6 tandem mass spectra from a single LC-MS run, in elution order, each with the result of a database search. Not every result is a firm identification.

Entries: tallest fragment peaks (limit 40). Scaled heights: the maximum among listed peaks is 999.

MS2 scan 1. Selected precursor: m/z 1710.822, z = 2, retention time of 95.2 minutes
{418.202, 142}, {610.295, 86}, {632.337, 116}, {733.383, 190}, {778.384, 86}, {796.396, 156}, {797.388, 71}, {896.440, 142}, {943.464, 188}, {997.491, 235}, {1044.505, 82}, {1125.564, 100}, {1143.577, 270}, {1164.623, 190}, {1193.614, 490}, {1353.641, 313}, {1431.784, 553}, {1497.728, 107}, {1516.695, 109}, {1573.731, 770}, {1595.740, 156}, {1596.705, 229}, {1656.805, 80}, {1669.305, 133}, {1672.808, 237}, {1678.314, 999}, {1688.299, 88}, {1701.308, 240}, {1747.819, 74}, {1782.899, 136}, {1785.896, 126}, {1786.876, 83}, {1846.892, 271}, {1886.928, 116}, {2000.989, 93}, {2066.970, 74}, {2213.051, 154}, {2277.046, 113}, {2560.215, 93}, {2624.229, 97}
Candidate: TKHENSVFTVM(+15.99)ENTLVGYC(+57.02)PVTYTTLNER via the M+1 peak (almost certain)
Mods: oxidation on M11 and carbamidomethylation on C19
Explained intensity: 80%
Protein: Vitellogenin (NEMVEDRAFT_v1g205229, A7S177)
Residues: 217-245
Species: Nematostella vectensis
Observed mass: 3419.629 Da (M+1 peak)
What each peak is:
m/z 418.202: y3
m/z 632.337: y5
m/z 733.383: y6
m/z 896.440: y7
m/z 997.491: y8
m/z 1193.614: y10
m/z 1353.641: y11
m/z 1516.695: y12
m/z 1573.731: y13
m/z 1672.808: y14
m/z 1785.896: y15
m/z 1886.928: y16
m/z 2000.989: y17
m/z 2277.046: y19
m/z 2624.229: y22
m/z 1595.740: y27++
m/z 610.295: b5
m/z 796.396: b7
m/z 943.464: b8
m/z 1044.505: b9
m/z 1143.577: b10
m/z 1747.819: b15
m/z 1846.892: b16
m/z 2066.970: b18
m/z 2213.051: y19-CH4SO
m/z 778.384: b7-H2O
m/z 1125.564: b10-H2O
m/z 1782.899: b16-CH4SO
m/z 1678.314: parent-CH4SO++
m/z 1701.308: parent-H2O++

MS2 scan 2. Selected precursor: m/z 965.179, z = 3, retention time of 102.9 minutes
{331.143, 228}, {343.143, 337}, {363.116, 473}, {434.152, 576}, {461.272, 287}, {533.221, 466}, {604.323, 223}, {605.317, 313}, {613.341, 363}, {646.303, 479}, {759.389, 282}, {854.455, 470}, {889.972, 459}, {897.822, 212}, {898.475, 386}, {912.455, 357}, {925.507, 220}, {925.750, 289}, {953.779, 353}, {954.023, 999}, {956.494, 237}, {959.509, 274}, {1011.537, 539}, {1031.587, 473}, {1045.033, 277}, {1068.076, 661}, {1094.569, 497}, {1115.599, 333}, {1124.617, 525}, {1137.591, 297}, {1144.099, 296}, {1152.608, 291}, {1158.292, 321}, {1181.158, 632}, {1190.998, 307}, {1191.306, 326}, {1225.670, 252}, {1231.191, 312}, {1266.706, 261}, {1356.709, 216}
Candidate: MAC(+57.02)AVLLLDKAPTFHH(+57.02)MQVLVNTVK (highly likely)
Mods: carbamidomethylation on C3 and carbamidomethylation on H16
Explained intensity: 59%
Protein: Vitellogenin (NEMVEDRAFT_v1g205229, A7S177)
Residues: 632-656
Species: Nematostella vectensis
Observed mass: 2892.515 Da
What each peak is:
m/z 461.272: y4
m/z 1031.587: y9
m/z 1225.670: y10
m/z 613.341: y10++
m/z 854.455: y14++
m/z 889.972: y15++
m/z 954.023: y16++
m/z 1011.537: y17++
m/z 1068.076: y18++
m/z 1124.617: y19++
m/z 1181.158: y20++
m/z 897.822: y23+++
m/z 363.116: b3
m/z 434.152: b4
m/z 533.221: b5
m/z 646.303: b6
m/z 759.389: b7
m/z 1115.599: b10
m/z 959.509: parent-NH3+++
m/z 331.143: internal-C(+57.02)AV

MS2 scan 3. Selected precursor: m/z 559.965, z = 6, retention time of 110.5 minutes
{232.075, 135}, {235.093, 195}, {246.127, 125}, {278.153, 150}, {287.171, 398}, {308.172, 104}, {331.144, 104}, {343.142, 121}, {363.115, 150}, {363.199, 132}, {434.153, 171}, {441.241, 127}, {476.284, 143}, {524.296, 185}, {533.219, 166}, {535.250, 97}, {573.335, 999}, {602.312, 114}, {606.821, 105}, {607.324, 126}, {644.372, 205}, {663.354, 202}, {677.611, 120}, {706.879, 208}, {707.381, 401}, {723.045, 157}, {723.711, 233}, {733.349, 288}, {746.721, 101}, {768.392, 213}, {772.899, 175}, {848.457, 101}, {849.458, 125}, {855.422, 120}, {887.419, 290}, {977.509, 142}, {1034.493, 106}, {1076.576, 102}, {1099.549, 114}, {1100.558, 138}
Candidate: MAC(+57.02)AVLLLDKAPTFHHMQVLVNTVKQEMK via the M+2 peak (highly likely)
Mods: carbamidomethylation on C3
Explained intensity: 19%
Protein: Vitellogenin (NEMVEDRAFT_v1g205229, A7S177)
Residues: 632-660
Species: Nematostella vectensis
Observed mass: 3353.746 Da (M+2 peak)
What each peak is:
m/z 278.153: y2
m/z 535.250: y4
m/z 663.354: y5
m/z 977.509: y8
m/z 1076.576: y9
m/z 723.045: y18+++
m/z 746.721: y19+++
m/z 363.115: b3
m/z 434.153: b4
m/z 533.219: b5

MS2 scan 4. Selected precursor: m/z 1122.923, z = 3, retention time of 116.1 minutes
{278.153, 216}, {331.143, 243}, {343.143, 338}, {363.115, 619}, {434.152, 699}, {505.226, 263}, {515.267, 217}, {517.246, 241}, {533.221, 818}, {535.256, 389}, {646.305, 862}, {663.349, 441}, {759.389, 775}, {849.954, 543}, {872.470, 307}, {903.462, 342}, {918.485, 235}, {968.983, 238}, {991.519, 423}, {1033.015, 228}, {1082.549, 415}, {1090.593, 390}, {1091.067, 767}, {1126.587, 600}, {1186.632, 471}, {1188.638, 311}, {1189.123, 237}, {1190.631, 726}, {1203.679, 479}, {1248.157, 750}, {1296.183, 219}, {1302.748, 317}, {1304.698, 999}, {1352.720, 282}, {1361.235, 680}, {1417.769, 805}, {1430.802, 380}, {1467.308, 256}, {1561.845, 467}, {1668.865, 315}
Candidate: MAC(+57.02)AVLLLDKAPTFHHMQVLVNTVK(+14.02)QEMK (about even)
Observed mass: 3365.747 Da
What each peak is:
m/z 278.153: y2
m/z 535.256: y4
m/z 991.519: y8
m/z 1090.593: y9
m/z 1203.679: y10
m/z 1302.748: y11
m/z 1430.802: y12
m/z 1561.845: y13
m/z 849.954: y14++
m/z 918.485: y15++
m/z 1091.067: y18++
m/z 1126.587: y19++
m/z 1190.631: y20++
m/z 1248.157: y21++
m/z 1304.698: y22++
m/z 1361.235: y23++
m/z 1417.769: y24++
m/z 1467.308: y25++
m/z 363.115: b3
m/z 434.152: b4
m/z 533.221: b5
m/z 646.305: b6
m/z 759.389: b7
m/z 872.470: b8
m/z 1186.632: b11
m/z 1668.865: b15
m/z 903.462: b16++
m/z 968.983: b17++
m/z 1033.015: b18++
m/z 1082.549: b19++
m/z 517.246: y4-H2O
m/z 1352.720: y23-NH3++
m/z 505.226: a5
m/z 331.143: internal-C(+57.02)AV

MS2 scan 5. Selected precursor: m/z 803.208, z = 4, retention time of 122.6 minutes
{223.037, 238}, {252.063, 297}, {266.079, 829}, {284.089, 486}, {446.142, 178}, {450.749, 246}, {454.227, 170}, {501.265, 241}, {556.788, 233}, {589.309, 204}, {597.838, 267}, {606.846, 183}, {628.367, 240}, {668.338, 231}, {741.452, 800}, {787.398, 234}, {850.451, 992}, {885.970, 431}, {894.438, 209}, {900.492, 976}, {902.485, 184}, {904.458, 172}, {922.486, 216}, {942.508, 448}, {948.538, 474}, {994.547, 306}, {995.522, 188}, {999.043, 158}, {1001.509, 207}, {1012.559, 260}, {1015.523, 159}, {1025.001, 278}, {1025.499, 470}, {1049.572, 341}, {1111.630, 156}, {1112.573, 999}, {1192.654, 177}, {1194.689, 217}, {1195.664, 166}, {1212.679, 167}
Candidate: KGELSILPSSVTLLAPC(+57.02)LHMLPHLHFGLK via the M+1 peak (highly likely)
Mods: carbamidomethylation on C17
Explained intensity: 44%
Protein: Lysine--tRNA ligase (NEMVEDRAFT_v1g228574, A7RR97)
Residues: 165-193
Species: Nematostella vectensis
Observed mass: 3208.803 Da (M+1 peak)
What each peak is:
m/z 948.538: y8
m/z 1192.654: y10
m/z 850.451: y14++
m/z 885.970: y15++
m/z 942.508: y16++
m/z 999.043: y17++
m/z 1049.572: y18++
m/z 628.367: b6
m/z 741.452: b7
m/z 1012.559: b10
m/z 1111.630: b11
m/z 1212.679: b12
m/z 606.846: b12++
m/z 994.547: b10-H2O
m/z 995.522: b10-NH3
m/z 1194.689: b12-H2O
m/z 1195.664: b12-NH3
m/z 597.838: b12-H2O++

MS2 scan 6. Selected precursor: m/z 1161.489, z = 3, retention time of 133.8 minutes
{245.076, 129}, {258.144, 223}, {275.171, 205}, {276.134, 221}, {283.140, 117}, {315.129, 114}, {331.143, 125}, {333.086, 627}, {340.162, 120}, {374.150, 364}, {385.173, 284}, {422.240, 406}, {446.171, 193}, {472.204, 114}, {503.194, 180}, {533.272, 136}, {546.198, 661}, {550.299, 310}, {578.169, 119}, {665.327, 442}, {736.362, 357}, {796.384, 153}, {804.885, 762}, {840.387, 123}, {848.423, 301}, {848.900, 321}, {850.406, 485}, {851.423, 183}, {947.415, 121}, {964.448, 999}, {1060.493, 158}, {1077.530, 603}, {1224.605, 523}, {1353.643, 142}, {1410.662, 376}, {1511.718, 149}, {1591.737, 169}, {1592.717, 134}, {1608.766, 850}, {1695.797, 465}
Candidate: (+43.01)-GLC(+57.02)GDMNGEQYDEFQSPTGEFLNNADQFQK (about even)
Observed mass: 3481.445 Da
What each peak is:
m/z 275.171: y2
m/z 422.240: y3
m/z 550.299: y4
m/z 665.327: y5
m/z 736.362: y6
m/z 850.406: y7
m/z 964.448: y8
m/z 1077.530: y9
m/z 1224.605: y10
m/z 1353.643: y11
m/z 1410.662: y12
m/z 1511.718: y13
m/z 1608.766: y14
m/z 804.885: y14++
m/z 1695.797: y15
m/z 374.150: b3
m/z 546.198: b5
m/z 258.144: y2-NH3
m/z 533.272: y4-NH3
m/z 947.415: y8-NH3
m/z 1591.737: y14-NH3
m/z 245.076: internal-DE
m/z 276.134: internal-FQ
m/z 315.129: internal-GEQ
m/z 331.143: internal-LC(+57.02)G
m/z 333.086: internal-C(+57.02)GD
m/z 385.173: internal-PTGE
m/z 446.171: internal-LC(+57.02)GD

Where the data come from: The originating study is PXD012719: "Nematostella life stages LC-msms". The sample is from Nematostella vectensis. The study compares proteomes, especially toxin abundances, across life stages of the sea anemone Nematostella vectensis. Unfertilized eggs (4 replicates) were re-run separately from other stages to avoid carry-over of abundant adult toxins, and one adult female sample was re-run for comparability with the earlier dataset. The protease used was trypsin. Precursors were fragmented using HCD; instrument: Q Exactive.